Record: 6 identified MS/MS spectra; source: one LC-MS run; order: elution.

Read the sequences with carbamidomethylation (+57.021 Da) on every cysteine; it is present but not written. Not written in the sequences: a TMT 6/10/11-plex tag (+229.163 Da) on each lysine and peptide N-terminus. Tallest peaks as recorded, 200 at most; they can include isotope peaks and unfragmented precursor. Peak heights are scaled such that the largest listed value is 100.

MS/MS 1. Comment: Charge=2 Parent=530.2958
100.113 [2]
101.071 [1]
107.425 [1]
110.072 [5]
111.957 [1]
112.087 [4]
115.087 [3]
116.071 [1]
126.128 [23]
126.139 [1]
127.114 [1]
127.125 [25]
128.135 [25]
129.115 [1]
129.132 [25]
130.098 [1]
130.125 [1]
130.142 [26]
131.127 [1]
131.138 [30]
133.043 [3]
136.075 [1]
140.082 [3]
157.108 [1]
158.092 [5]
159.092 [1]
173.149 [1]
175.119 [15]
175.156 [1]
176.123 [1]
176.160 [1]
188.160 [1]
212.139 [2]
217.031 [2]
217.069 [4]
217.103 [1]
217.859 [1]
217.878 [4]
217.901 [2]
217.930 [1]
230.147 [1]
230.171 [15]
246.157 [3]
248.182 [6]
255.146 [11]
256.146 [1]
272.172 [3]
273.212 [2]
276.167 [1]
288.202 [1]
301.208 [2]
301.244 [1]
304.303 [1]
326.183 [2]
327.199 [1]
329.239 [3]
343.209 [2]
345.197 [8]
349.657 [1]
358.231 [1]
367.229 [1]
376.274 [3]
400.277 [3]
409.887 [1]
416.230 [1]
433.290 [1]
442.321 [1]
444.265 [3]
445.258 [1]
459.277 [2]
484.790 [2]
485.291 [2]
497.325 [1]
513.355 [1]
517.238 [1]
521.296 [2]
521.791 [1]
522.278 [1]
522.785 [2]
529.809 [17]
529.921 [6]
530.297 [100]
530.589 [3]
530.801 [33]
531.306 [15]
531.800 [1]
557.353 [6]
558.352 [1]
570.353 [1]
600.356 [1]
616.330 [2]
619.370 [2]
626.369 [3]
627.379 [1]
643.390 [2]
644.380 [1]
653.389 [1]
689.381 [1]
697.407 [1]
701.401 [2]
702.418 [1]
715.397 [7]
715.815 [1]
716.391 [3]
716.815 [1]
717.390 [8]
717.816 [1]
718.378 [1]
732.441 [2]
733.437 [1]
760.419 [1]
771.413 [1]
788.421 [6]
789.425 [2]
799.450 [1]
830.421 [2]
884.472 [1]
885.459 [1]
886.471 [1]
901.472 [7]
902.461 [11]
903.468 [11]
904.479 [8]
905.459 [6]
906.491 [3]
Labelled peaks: {"175.119": "y1 +R", "272.172": "y2 +P", "343.209": "y3 +A", "616.330": "y5 +LC", "715.397": "y6 +V", "345.197": "b1 +D", "444.265": "b2 +V", "557.353": "b3 +L", "717.390": "b4 +C", "788.421": "b5 +A", "885.459": "b6 +P", "157.108": "y1-18", "158.092": "y1-17", "255.146": "y2-17", "326.183": "y3-17", "689.381": "a4", "760.419": "a5", "521.296": "precursor-18^2", "530.297": "precursor^2", "112.087": "imm R-17", "129.115": "imm R", "133.043": "imm C(cam)", "230.171": "whole tag", "126.128": "reporter ion", "127.125": "reporter ion", "128.135": "reporter ion", "129.132": "reporter ion", "130.142": "reporter ion", "131.138": "reporter ion", "176.123": "y1 iso1", "256.146": "y2-17 iso1", "530.801": "precursor^2 iso1", "531.306": "precursor^2 iso2", "558.352": "b3 iso1", "789.425": "b5 iso1"}
What it could be:
1) DVLCAPR (confidence 99%)
Protein: Golgin B1 (Golgb1, G3V6A8)

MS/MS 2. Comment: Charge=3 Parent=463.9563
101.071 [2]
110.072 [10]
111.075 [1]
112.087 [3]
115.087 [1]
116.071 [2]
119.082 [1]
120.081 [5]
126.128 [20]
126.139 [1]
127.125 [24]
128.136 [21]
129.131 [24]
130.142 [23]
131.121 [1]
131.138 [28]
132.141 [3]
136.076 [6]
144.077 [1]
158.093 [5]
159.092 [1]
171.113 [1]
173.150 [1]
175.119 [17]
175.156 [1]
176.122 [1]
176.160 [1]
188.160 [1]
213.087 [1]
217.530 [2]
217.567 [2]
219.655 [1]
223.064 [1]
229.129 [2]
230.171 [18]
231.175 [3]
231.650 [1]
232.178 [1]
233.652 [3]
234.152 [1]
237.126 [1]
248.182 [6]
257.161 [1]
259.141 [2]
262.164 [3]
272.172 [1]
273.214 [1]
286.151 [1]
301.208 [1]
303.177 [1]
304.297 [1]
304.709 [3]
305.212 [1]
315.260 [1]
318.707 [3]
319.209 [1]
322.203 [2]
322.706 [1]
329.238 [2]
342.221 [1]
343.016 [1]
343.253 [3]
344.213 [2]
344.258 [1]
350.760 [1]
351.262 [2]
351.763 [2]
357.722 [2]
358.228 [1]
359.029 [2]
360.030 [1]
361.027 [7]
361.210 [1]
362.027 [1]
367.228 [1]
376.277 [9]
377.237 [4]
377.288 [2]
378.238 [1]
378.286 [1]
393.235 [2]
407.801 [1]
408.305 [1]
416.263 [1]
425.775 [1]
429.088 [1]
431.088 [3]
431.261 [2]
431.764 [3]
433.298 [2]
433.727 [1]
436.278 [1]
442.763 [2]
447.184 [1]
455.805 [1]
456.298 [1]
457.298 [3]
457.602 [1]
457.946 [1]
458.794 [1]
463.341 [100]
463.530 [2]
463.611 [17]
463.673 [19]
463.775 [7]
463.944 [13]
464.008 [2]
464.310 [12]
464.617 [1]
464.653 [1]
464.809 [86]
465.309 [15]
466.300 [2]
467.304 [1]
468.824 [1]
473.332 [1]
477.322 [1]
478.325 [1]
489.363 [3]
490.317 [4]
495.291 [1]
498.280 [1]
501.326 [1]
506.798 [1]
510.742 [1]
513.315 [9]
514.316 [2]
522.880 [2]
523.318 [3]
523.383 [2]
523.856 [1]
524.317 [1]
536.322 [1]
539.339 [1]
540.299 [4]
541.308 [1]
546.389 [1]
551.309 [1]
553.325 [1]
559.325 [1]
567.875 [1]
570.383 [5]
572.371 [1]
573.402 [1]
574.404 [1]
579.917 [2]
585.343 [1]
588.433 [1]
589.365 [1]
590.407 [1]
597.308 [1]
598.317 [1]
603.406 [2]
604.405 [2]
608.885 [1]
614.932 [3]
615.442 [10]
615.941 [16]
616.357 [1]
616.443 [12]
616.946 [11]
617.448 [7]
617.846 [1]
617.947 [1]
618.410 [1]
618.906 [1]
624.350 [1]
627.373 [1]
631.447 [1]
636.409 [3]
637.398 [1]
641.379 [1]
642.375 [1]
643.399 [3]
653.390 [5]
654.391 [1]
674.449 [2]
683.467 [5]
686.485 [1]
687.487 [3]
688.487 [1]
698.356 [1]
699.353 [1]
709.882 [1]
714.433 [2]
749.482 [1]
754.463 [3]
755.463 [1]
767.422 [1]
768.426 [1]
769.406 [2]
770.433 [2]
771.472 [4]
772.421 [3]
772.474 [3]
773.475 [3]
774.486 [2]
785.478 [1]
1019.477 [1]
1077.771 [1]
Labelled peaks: {"175.119": "y1 +R", "303.177": "y2 +Q", "416.263": "y3 +L", "513.315": "y4 +P", "257.161": "y4^2", "641.379": "y5 +Q", "754.463": "y6 +L", "329.238": "b1 +V", "466.300": "b2 +H", "233.652": "b2^2", "523.318": "b3 +G", "262.164": "b3^2", "636.409": "b4 +L", "318.707": "b4^2", "749.482": "b5 +L", "158.093": "y1-17", "286.151": "y2-17", "624.350": "y5-17", "457.946": "precursor-18^3", "101.071": "imm Q", "110.072": "imm H", "112.087": "imm R-17", "230.171": "whole tag", "126.128": "reporter ion", "127.125": "reporter ion", "128.136": "reporter ion", "129.131": "reporter ion", "130.142": "reporter ion", "131.138": "reporter ion", "111.075": "imm H iso1", "132.141": "reporter ion iso1", "176.122": "y1 iso1", "231.175": "whole tag iso1", "232.178": "whole tag iso2", "234.152": "b2^2 iso1", "319.209": "b4^2 iso1", "467.304": "b2 iso1", "514.316": "y4 iso1", "524.317": "b3 iso1", "755.463": "y6 iso1"}
What it could be:
1) VHGLLQPLQR (confidence 99%)
Protein: Mixed lineage kinase domain-like protein (Mlkl, A6IZ87)

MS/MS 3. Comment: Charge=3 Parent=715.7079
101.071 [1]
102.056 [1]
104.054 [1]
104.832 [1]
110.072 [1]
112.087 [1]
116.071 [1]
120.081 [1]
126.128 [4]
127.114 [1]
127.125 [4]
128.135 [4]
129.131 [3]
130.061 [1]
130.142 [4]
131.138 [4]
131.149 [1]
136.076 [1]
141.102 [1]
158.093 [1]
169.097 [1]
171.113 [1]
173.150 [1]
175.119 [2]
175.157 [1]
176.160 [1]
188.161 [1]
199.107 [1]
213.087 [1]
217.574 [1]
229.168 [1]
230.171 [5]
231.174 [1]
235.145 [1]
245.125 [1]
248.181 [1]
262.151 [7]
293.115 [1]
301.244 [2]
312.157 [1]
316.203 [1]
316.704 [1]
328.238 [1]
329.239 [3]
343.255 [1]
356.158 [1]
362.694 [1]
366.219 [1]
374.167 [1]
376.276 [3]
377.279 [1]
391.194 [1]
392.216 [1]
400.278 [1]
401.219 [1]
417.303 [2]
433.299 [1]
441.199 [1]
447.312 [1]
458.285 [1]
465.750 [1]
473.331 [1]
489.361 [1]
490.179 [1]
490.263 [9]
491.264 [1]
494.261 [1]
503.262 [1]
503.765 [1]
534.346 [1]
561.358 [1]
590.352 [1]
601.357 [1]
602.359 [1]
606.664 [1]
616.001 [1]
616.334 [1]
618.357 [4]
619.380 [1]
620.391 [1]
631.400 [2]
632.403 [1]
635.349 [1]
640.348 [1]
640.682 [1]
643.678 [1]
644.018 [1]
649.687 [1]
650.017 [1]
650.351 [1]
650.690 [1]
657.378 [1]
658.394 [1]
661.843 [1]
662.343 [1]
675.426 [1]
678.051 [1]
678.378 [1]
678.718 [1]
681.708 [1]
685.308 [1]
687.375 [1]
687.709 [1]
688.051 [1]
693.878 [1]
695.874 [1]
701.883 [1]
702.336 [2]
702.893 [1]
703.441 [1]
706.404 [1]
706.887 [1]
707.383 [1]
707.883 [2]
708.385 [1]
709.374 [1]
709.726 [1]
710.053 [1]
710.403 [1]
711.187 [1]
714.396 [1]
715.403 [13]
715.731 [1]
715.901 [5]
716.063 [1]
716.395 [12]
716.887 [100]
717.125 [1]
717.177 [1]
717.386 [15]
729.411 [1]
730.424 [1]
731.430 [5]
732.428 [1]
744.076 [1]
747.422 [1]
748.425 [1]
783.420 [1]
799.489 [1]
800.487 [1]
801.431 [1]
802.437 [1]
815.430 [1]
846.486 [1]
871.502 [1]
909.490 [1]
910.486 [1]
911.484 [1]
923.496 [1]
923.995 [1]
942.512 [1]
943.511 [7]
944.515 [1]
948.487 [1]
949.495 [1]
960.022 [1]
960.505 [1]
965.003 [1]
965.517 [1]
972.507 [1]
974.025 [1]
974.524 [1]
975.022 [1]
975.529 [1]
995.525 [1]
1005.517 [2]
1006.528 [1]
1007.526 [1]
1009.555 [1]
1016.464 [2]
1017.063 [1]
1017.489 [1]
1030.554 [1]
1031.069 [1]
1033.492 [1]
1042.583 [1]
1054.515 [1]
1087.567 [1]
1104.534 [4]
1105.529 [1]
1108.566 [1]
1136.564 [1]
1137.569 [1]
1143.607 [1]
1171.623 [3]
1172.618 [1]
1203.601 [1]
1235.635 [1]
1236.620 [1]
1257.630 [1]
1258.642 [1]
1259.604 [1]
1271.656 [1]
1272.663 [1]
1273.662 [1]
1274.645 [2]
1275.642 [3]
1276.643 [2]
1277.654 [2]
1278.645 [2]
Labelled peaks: {"376.276": "y1 +K", "447.312": "y2 +A", "561.358": "y3 +N", "747.422": "y5 +EG", "910.486": "y6 +Y", "1009.555": "y7 +V", "657.378": "b4", "801.431": "b6 +GS", "1005.517": "b8 +FG", "1136.564": "b9 +M", "1235.635": "b10 +V", "601.357": "y4-17", "729.411": "y5-18", "640.348": "b4-17", "783.420": "b6-18", "1108.566": "a9", "101.071": "imm Q", "102.056": "imm E", "104.054": "imm M", "120.081": "imm F", "136.076": "imm Y", "230.171": "whole tag", "126.128": "reporter ion", "127.125": "reporter ion", "128.135": "reporter ion", "129.131": "reporter ion", "130.142": "reporter ion", "131.138": "reporter ion", "131.149": "reporter ion", "231.174": "whole tag iso1", "377.279": "y1 iso1", "602.359": "y4-17 iso1", "748.425": "y5 iso1", "802.437": "b6 iso1", "911.484": "y6 iso1", "1006.528": "b8 iso1", "1007.526": "b8 iso2", "1137.569": "b9 iso1"}
What it could be:
1) ELGQGSFGMVYEGNAK (confidence 90%)

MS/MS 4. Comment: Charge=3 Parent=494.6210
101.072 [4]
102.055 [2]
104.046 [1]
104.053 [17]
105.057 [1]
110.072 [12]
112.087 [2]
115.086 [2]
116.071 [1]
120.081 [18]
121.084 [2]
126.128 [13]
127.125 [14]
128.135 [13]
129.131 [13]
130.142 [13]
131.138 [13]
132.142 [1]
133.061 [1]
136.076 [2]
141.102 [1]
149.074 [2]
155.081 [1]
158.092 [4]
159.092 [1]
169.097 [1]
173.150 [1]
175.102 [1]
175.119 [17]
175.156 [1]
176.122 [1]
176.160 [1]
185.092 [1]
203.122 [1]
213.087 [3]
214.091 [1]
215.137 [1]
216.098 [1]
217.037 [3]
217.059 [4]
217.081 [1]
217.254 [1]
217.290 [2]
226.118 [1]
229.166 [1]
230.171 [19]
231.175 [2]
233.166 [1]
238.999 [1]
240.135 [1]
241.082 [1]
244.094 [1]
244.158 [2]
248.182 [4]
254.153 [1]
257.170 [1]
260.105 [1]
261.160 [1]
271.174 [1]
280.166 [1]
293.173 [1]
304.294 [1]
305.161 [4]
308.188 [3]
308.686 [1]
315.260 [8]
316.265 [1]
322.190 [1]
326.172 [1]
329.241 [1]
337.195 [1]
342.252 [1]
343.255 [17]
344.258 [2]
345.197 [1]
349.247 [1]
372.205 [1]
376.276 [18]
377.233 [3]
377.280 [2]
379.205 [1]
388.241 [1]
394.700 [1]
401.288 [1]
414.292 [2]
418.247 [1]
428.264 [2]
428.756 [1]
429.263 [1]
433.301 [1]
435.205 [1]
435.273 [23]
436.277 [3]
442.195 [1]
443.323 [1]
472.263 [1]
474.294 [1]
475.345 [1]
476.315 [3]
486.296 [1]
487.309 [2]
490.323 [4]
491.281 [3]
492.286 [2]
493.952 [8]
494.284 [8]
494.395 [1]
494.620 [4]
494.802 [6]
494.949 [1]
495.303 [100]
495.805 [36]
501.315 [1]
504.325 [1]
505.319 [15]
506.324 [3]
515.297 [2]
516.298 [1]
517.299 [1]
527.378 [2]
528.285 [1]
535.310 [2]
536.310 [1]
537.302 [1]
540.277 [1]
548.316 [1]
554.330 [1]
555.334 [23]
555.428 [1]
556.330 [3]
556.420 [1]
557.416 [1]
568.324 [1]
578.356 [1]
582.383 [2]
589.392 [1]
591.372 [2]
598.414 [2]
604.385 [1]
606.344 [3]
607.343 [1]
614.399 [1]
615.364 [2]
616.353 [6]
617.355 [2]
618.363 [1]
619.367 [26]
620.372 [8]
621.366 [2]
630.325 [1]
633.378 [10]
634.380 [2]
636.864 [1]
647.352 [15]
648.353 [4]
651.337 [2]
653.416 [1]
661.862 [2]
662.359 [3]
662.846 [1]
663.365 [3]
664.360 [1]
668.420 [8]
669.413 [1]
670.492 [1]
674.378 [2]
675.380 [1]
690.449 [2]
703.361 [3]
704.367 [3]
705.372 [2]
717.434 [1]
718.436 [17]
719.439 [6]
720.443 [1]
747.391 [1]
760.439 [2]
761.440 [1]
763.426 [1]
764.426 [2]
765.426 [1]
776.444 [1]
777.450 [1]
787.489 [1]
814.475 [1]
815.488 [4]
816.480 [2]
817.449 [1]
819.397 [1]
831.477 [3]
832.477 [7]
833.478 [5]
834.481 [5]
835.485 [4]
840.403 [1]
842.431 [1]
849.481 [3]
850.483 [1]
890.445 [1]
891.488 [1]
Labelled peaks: {"376.276": "y1 +K", "505.319": "y2 +E", "633.378": "y3 +Q", "764.426": "y4 +M", "490.323": "b2 +FL", "619.367": "b3 +E", "718.436": "b4 +V", "849.481": "b5 +M", "487.309": "y2-18", "244.158": "y2-18^2", "615.364": "y3-18", "616.353": "y3-17", "308.188": "y3-18^2", "747.391": "y4-17", "349.247": "a1", "591.372": "a3", "494.620": "precursor^3", "101.072": "imm Q", "102.055": "imm E", "104.053": "imm M", "120.081": "imm F", "230.171": "whole tag", "126.128": "reporter ion", "127.125": "reporter ion", "128.135": "reporter ion", "129.131": "reporter ion", "130.142": "reporter ion", "131.138": "reporter ion", "105.057": "imm M iso1", "121.084": "imm F iso1", "132.142": "reporter ion iso1", "231.175": "whole tag iso1", "377.280": "y1 iso1", "506.324": "y2 iso1", "617.355": "y3-17 iso1", "618.363": "y3-17 iso2", "620.372": "b3 iso1", "634.380": "y3 iso1", "719.439": "b4 iso1", "720.443": "b4 iso2", "765.426": "y4 iso1", "850.483": "b5 iso1"}
What it could be:
1) FLEVMQEK (confidence 98%)
Protein: Golgin subfamily A member 2 (Golga2, Q62839)

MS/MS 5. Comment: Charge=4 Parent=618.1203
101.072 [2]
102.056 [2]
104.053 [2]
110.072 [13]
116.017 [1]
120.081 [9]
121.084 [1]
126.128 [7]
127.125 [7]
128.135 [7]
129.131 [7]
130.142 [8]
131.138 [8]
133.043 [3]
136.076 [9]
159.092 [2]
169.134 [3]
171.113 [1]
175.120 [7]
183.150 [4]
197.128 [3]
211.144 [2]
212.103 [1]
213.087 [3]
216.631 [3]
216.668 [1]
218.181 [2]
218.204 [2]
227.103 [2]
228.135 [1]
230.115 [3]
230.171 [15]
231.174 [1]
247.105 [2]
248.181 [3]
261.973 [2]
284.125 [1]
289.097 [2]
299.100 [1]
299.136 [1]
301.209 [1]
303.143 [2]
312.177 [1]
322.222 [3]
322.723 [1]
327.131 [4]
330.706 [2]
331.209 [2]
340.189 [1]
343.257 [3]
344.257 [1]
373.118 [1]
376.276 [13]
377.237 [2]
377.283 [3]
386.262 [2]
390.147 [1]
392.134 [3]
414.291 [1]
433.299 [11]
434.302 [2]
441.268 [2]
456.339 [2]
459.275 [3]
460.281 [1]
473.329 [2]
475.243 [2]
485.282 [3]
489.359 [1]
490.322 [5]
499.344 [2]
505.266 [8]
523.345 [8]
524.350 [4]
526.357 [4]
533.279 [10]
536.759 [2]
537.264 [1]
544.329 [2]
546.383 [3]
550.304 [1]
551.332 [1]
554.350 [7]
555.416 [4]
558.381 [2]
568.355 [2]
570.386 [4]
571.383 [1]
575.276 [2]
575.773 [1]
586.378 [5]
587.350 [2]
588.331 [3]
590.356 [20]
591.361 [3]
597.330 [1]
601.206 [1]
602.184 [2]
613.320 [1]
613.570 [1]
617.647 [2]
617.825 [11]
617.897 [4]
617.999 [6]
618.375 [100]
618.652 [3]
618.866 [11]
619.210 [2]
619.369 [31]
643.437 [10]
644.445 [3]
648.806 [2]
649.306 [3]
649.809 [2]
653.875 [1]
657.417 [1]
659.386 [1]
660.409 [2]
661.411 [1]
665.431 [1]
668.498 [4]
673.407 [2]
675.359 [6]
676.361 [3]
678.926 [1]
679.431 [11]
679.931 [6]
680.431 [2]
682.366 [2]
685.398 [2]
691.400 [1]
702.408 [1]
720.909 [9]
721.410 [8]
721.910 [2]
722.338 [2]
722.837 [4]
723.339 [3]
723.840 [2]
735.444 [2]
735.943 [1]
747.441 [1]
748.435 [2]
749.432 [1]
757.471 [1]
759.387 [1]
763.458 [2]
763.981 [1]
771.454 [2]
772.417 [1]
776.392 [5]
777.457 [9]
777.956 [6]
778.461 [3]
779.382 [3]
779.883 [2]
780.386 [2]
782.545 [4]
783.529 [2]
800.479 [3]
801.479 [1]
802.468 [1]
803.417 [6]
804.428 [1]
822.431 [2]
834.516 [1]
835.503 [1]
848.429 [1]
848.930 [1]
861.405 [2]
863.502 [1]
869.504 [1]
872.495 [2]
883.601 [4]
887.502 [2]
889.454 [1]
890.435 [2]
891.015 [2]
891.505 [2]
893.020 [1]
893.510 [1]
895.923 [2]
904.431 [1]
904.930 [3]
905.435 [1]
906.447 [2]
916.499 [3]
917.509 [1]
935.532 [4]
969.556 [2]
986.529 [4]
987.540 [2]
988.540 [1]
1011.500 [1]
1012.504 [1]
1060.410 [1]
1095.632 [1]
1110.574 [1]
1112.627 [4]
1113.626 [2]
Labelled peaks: {"175.120": "y1 +R", "312.177": "y2 +H", "475.243": "y3 +Y", "588.331": "y4 +L", "675.359": "y5 +S", "803.417": "y6 +Q", "916.499": "y7 +L", "1112.627": "y9 +PV", "735.444": "y10^2 +K", "835.503": "y12^2 +SL", "893.020": "y13^2 +D", "343.257": "b1 +L", "499.344": "b3 +VG", "586.378": "b4 +S", "800.479": "b6 +VD", "887.502": "b7 +S", "679.431": "b9^2 +LK", "869.504": "b7-18", "558.381": "a4", "673.407": "int(DSLK)", "101.072": "imm Q", "110.072": "imm H", "136.076": "imm Y", "230.171": "whole tag", "126.128": "reporter ion", "127.125": "reporter ion", "128.135": "reporter ion", "129.131": "reporter ion", "130.142": "reporter ion", "131.138": "reporter ion", "231.174": "whole tag iso1", "344.257": "b1 iso1", "676.361": "y5 iso1", "679.931": "b9^2 iso1", "680.431": "b9^2 iso2", "735.943": "y10^2 iso1", "801.479": "b6 iso1", "917.509": "y7 iso1", "1113.626": "y9 iso1"}
What it could be:
1) LVGSVDSLKPVLQSLYHR (confidence 99%)

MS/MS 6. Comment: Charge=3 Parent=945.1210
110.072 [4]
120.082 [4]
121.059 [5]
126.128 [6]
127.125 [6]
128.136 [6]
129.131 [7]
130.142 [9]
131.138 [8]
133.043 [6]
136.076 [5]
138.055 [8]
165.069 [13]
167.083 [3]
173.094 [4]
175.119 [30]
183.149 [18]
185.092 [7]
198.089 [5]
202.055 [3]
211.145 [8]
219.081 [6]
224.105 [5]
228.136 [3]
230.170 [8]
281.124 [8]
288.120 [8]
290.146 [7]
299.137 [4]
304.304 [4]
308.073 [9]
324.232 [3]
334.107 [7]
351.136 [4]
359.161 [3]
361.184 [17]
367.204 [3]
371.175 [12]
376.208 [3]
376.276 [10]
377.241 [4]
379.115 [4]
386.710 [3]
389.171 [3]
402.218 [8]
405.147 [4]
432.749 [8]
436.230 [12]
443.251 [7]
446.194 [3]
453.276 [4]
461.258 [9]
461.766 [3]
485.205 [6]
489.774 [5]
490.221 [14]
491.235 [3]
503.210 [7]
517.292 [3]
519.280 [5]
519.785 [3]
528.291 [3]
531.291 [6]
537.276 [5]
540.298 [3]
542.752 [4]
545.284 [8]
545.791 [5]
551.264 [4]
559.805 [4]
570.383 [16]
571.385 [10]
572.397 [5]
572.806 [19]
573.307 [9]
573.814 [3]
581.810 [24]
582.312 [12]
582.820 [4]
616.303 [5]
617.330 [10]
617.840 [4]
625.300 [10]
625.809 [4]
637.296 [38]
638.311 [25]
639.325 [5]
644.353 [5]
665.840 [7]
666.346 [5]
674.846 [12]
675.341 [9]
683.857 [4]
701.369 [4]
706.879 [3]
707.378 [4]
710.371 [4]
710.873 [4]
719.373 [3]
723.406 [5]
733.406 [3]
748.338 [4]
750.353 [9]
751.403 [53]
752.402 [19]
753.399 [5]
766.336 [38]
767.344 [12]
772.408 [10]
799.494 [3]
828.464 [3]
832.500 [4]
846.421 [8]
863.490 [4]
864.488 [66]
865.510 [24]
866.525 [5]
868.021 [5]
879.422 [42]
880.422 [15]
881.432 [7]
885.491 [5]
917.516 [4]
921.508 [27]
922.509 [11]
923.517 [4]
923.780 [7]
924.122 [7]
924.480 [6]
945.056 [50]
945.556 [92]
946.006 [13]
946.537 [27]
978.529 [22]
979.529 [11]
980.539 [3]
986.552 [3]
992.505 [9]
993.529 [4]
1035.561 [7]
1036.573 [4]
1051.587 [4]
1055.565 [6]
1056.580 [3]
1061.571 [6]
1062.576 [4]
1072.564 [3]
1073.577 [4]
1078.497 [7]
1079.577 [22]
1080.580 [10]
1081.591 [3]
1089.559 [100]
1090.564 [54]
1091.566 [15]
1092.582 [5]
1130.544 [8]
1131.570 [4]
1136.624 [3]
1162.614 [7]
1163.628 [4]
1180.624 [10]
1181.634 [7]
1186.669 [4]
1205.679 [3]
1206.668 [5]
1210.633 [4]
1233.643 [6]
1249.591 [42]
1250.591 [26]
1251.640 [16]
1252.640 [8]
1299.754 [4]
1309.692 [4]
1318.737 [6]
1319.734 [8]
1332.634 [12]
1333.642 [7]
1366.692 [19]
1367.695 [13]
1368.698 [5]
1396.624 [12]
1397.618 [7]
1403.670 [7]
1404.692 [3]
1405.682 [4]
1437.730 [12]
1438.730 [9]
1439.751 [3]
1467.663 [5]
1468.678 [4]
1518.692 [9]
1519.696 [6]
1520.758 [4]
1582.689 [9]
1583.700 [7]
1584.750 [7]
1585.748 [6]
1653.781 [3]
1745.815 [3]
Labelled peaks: {"175.119": "y1 +R", "290.146": "y2 +D", "361.184": "y3 +A", "637.296": "y5 +FE", "766.336": "y6 +E", "879.422": "y7 +L", "992.505": "y8 +I", "1089.559": "y9 +P", "545.284": "y9^2", "1249.591": "y10 +C", "625.300": "y10^2", "1396.624": "y11 +M(+15.99)", "1467.663": "y12 +A", "1582.689": "y13 +D", "377.241": "b1 +F", "751.403": "b4 +CTL", "864.488": "b5 +L", "921.508": "b6 +G", "978.529": "b7 +G", "1079.577": "b8 +T", "1180.624": "b9 +T", "1366.692": "b11 +AD", "1437.730": "b12 +A", "1584.750": "b13 +M(+15.99)", "1332.634": "y11-64", "1403.670": "y12-64", "1518.692": "y13-64", "1061.571": "b8-18", "1162.614": "b9-18", "1233.643": "b10-18", "1520.758": "b13-64", "723.406": "a4", "1051.587": "a8", "173.094": "int(TA)", "183.149": "int(PI-28)", "211.145": "int(PI)", "219.081": "int(AM(+15.99))", "228.136": "int(LGG)", "288.120": "int(TAD)", "308.073": "int(M(+15.99)C)", "334.107": "int(DAM(+15.99))", "371.175": "int(CPI)", "405.147": "int(ADAM(+15.99))", "120.082": "imm F", "133.043": "imm C(cam)", "230.170": "whole tag", "126.128": "reporter ion", "127.125": "reporter ion", "128.136": "reporter ion", "129.131": "reporter ion", "130.142": "reporter ion", "131.138": "reporter ion", "752.402": "b4 iso1", "753.399": "b4 iso2", "767.344": "y6 iso1", "880.422": "y7 iso1", "881.432": "y7 iso2", "922.509": "b6 iso1", "923.517": "b6 iso2", "979.529": "b7 iso1", "980.539": "b7 iso2", "1062.576": "b8-18 iso1", "1080.580": "b8 iso1", "1081.591": "b8 iso2", "1090.564": "y9 iso1", "1091.566": "y9 iso2", "1181.634": "b9 iso1", "1250.591": "y10 iso1", "1333.642": "y11-64 iso1", "1367.695": "b11 iso1", "1368.698": "b11 iso2", "1397.618": "y11 iso1", "1438.730": "b12 iso1", "1468.678": "y12 iso1", "1519.696": "y13-64 iso1", "1583.700": "y13 iso1", "1585.748": "b13 iso1"}
What it could be:
1) FCTLLGGTTADAM(+15.99)CPILEFEADR (confidence 99%)
Protein: ATPase H+ transporting V0 subunit D1 (Atp6v0d1, F7FFW7)

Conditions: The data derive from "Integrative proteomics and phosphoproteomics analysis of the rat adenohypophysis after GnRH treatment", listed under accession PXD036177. Material from Rattus norvegicus was analysed. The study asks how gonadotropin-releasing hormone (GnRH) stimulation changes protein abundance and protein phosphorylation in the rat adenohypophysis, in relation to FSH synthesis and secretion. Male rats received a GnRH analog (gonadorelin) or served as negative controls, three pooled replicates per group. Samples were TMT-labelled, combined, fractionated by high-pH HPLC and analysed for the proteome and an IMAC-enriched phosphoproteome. The sample: material: adenohypophysis; multiplexed conditions: negative control and GnRH (gonadorelin) treated. For digestion, trypsin was used. These are HCD spectra acquired on Q Exactive HF.